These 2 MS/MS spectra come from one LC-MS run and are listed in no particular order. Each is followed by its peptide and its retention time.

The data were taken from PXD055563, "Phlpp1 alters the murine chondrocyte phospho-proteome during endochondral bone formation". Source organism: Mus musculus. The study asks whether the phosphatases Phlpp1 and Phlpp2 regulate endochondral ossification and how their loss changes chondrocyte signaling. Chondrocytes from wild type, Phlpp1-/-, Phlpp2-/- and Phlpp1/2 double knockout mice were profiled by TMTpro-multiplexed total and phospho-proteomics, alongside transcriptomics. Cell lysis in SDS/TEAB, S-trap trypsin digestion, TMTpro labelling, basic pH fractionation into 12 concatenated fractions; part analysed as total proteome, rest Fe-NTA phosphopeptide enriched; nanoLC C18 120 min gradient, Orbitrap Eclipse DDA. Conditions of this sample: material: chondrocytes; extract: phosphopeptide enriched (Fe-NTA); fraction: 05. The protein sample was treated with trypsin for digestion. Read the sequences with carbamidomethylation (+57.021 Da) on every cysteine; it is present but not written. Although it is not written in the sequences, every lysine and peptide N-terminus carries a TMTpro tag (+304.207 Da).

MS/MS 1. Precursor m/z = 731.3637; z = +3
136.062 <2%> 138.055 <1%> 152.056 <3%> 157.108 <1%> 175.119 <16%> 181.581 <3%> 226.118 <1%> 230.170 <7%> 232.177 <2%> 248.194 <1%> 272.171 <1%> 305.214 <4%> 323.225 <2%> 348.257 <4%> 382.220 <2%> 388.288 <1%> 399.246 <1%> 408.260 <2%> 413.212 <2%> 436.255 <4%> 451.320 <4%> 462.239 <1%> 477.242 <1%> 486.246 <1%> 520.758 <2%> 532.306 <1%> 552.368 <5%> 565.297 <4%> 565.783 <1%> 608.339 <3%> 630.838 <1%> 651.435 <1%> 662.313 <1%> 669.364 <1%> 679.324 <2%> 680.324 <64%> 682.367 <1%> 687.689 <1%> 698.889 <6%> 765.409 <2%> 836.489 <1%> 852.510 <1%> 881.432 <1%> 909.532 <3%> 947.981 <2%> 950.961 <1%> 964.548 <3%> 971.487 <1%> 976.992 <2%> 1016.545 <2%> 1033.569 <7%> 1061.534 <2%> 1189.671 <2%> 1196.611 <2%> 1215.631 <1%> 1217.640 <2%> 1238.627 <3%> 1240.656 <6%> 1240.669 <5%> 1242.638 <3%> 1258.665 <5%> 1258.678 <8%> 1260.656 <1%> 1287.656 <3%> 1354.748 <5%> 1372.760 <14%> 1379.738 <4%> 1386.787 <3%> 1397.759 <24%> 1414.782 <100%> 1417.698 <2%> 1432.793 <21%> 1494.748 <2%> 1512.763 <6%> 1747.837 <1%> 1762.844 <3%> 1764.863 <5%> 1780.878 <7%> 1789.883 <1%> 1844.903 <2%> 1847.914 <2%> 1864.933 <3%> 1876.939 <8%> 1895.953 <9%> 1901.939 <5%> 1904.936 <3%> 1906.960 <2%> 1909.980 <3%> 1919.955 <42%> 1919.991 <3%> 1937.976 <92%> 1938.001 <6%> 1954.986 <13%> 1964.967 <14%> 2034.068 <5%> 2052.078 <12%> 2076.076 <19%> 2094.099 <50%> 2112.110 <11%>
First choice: MEDPQRS[+79.9663]QNKDR (0.99)
Identified fragments: 175.119 y(1) | 836.489 y(4) | 964.548 y(5) | 1287.656 y(7) | 1512.763 y(9) | 436.255 b(1) | 565.297 b(2) | 680.324 b(3) | 1061.534 b(6) | 157.108 y(1)-18 | 1033.569 y(6)-98 | 1189.671 y(7)-98 | 1414.782 y(9)-98 | 1494.748 y(9)-18 | 765.409 y(10)-98^2+ | 662.313 b(3)-18 | 565.783 b(7)-98^2+ | 1919.991 b(11)-98 | 408.260 a(1) | 382.220 int(PQR) | 305.214 intact tag
tR = 36.1 min

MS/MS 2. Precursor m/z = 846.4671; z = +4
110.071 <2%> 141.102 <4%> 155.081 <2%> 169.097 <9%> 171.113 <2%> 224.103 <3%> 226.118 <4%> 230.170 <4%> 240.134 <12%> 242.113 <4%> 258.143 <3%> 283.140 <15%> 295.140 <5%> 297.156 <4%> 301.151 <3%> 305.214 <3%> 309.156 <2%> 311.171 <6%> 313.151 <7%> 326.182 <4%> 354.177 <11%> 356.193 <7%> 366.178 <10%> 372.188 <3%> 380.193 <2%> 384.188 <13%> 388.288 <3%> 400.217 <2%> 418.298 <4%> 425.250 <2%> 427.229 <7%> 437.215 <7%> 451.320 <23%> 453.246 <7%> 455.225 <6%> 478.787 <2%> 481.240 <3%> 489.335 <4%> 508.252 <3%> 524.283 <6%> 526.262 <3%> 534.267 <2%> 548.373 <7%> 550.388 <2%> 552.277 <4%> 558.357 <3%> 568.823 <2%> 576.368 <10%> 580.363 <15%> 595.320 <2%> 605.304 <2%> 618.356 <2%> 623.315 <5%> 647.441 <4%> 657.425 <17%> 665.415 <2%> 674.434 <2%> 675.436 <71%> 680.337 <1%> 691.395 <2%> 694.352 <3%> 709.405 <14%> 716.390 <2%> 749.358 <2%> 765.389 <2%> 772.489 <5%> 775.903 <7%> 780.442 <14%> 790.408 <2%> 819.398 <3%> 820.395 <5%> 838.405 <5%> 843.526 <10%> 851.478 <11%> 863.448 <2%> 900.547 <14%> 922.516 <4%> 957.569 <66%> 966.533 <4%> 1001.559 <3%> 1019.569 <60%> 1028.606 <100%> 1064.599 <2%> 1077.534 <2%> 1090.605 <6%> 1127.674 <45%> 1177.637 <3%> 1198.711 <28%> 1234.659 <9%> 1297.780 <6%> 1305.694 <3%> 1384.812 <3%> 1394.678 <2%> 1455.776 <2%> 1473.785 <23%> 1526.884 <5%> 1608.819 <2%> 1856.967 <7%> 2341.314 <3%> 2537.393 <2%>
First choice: LASVPAGGAVAVSAAPGSAAPAAGSAPAAAEEK (0.99)
Identified fragments: 451.320 y(1) | 580.363 y(2) | 709.405 y(3) | 780.442 y(4) | 851.478 y(5) | 922.516 y(6) | 1019.569 y(7) | 1090.605 y(8) | 1177.637 y(9) | 1234.659 y(10) | 1305.694 y(11) | 1473.785 y(13) | 1856.967 y(18) | 418.298 b(1) | 489.335 b(2) | 576.368 b(3) | 675.436 b(4) | 772.489 b(5) | 843.526 b(6) | 900.547 b(7) | 957.569 b(8) | 1028.606 b(9) | 1127.674 b(10) | 1198.711 b(11) | 1297.780 b(12) | 1384.812 b(13) | 1526.884 b(15) | 691.395 y(3)-18 | 453.246 y(6)-17^2+ | 1001.559 y(7)-18 | 1455.776 y(13)-18 | 558.357 b(3)-18 | 657.425 b(4)-18 | 548.373 a(3) | 647.441 a(4) | 141.102 int(PA-28) | 155.081 int(PG) | 169.097 int(PA) | 171.113 int(AV) | 224.103 int(PGS-18) | 226.118 int(PAG) | 240.134 int(AAP) | 242.113 int(PGS) | 258.143 int(ASV) | 283.140 int(PAGG) | 297.156 int(AAPG) | 311.171 int(AAPA) | 313.151 int(APGS) | 354.177 int(PAGGA) | 384.188 int(PGSAA) | 455.225 int(PAAGSA) | 481.240 int(PGSAAP) | 305.214 intact tag
tR = 86.0 min